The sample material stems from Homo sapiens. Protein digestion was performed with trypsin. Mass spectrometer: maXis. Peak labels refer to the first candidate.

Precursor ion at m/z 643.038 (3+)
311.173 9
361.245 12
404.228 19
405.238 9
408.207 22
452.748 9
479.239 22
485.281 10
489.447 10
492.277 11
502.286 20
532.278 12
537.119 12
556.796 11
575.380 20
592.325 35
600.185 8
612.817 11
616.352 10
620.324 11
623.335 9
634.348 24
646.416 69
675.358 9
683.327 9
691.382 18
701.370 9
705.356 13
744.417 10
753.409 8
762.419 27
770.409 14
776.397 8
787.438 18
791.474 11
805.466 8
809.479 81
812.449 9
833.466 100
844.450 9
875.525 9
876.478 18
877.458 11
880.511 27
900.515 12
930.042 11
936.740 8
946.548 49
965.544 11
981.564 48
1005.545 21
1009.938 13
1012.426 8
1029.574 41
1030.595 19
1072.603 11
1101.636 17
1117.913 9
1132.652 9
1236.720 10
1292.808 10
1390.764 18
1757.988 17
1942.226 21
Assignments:
| m/z | ion |
|---|---|
| 361.245 | y3 |
| 405.238 | y7^2 |
| 575.380 | y5 |
| 646.416 | y6 |
| 691.382 | b8 |
| 744.417 | b9-18 |
| 762.419 | b9 |
| 791.474 | y7-18 |
| 805.466 | a10 |
| 809.479 | y7 |
| 833.466 | b10 |
| 880.511 | y8 |
| 946.548 | b11 |
| 981.564 | y9 |
| 1029.574 | b12-18 |
| 1236.720 | y12 |
Possible peptides:
1) AGLLGAHAAAITAYALTLTK [0.90]
Modified residues: none | Elemental formula: C88H147N23O25 | Explained intensity: 46% | Backbone bonds with an ion: 9 of 19 | Measured neutral mass: 1926.092 Da | Peptide ends: one end was not made by the enzyme